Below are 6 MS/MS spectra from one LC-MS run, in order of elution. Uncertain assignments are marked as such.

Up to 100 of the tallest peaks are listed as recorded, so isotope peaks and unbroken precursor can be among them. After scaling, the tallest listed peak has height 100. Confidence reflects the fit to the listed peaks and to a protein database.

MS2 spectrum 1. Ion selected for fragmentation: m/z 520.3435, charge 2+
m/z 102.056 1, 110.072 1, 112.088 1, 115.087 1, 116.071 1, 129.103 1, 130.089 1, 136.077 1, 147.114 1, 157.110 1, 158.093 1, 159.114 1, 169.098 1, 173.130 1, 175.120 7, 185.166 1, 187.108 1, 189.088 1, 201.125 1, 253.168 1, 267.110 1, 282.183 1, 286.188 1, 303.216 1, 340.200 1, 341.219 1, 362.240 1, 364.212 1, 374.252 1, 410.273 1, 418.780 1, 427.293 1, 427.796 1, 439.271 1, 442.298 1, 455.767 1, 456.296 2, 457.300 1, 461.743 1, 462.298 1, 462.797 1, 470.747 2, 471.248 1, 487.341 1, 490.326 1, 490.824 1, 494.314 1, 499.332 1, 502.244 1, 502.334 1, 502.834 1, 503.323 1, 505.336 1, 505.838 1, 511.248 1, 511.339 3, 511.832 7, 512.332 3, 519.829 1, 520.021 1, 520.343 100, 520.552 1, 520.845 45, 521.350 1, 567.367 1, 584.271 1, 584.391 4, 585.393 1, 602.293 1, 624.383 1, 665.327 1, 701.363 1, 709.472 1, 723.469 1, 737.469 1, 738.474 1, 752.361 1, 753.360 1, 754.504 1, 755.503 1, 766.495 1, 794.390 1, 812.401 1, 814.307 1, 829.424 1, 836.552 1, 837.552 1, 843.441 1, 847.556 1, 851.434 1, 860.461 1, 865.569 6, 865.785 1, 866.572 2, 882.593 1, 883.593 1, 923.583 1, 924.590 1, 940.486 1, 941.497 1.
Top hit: unassigned

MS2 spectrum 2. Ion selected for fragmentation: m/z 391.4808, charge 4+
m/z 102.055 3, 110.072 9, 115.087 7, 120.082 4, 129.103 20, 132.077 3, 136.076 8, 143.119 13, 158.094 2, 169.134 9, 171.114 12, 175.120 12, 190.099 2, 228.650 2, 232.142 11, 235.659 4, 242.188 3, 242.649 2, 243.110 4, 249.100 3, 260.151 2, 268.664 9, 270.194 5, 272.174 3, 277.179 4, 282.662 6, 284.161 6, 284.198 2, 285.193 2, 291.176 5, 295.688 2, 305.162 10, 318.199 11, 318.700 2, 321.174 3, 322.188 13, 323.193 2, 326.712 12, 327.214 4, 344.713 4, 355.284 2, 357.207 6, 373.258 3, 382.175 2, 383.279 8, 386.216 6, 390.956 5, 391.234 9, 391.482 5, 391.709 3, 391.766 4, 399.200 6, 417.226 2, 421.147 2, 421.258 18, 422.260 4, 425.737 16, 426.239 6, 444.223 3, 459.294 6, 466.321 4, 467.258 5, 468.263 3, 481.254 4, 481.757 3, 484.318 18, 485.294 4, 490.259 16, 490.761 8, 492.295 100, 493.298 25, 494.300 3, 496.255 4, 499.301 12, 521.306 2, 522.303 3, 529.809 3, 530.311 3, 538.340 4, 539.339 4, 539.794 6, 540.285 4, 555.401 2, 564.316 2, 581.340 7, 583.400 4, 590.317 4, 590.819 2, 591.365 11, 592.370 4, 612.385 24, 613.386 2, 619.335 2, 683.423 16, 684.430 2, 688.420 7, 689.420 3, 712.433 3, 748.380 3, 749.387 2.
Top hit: not identified
Some peaks fit a peptide that may have been co-isolated: VALINPR, charge 2, m/z 391.75; its peaks: 171.114 (b2), 175.120 (y1), 272.174 (y2), 284.198 (b3), 386.216 (y3), 499.301 (y4), 612.385 (y5), 683.423 (y6)

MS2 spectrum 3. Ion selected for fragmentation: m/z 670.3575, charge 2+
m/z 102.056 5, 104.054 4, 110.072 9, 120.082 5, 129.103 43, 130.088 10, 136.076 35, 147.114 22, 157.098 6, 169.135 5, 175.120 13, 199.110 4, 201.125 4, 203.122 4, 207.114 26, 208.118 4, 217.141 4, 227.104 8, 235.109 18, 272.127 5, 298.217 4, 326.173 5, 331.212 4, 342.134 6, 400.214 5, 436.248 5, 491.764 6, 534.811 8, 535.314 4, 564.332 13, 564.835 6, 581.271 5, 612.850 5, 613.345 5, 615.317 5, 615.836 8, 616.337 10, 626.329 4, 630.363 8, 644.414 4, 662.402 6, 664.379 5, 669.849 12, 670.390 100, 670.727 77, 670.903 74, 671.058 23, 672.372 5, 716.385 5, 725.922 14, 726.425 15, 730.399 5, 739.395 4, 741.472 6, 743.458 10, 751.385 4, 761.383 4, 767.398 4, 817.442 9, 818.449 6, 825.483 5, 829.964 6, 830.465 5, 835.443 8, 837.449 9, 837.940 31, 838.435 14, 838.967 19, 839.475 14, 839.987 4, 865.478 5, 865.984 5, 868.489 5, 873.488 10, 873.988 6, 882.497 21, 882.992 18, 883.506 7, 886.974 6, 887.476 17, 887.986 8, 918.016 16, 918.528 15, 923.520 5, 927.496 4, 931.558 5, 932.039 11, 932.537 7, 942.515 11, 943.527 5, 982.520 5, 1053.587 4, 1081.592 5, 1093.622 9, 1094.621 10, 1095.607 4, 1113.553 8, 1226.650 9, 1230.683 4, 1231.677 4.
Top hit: not identified

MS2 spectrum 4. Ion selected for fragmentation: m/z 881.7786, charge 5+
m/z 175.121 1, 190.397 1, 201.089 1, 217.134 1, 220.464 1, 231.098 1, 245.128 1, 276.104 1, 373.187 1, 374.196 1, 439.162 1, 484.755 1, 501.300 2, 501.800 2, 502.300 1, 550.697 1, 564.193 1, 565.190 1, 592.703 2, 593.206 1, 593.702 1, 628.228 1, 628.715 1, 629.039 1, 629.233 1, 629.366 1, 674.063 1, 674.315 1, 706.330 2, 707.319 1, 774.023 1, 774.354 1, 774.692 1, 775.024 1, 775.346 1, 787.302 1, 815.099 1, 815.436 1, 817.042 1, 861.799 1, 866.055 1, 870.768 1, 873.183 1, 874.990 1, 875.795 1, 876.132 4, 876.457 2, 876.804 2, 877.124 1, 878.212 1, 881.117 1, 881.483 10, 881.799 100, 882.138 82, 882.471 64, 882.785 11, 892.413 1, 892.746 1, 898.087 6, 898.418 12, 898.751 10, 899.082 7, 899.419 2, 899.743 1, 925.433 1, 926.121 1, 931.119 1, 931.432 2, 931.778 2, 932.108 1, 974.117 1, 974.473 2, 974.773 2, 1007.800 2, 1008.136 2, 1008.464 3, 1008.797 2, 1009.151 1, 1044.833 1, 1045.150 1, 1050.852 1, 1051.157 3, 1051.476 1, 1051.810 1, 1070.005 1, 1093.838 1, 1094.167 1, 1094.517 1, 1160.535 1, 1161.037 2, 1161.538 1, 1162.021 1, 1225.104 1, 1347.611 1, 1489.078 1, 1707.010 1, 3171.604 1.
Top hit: unknown

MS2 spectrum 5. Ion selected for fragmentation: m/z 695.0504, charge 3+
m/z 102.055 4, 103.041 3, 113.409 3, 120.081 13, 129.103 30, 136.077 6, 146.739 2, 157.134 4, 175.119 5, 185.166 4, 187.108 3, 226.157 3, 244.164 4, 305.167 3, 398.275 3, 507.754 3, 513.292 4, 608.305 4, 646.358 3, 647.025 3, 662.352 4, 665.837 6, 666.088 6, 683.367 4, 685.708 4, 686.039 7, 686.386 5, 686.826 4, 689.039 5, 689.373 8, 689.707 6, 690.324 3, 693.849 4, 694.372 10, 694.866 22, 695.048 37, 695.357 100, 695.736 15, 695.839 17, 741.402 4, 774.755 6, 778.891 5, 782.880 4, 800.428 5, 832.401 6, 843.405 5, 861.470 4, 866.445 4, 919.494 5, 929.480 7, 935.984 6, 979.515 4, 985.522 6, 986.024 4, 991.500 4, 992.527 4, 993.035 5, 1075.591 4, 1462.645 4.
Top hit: none found

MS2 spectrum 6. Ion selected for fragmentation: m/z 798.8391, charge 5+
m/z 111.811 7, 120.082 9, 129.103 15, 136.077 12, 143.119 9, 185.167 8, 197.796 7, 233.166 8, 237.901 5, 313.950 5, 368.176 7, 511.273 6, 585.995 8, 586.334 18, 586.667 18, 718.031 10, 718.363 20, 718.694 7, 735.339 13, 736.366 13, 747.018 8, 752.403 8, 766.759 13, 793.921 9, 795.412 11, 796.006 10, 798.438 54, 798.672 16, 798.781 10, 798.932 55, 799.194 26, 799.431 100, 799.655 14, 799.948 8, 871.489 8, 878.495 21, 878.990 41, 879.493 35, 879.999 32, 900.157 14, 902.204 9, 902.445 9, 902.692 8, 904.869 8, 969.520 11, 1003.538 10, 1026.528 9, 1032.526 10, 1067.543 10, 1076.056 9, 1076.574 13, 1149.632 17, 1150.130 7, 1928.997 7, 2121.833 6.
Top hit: no peptide assigned

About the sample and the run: Sample from Acididesulfobacillus acetoxydans. Recorded for this sample: strain: DSM 29876; material: cells; medium: anoxic basal medium with glycerol and yeast extract; time: mid-exponential phase; treatment: sulfate as electron acceptor (20 mM sulfate). The digestion used trypsin. The spectra come from Orbitrap Exploris 480, and fragmentation was by HCD.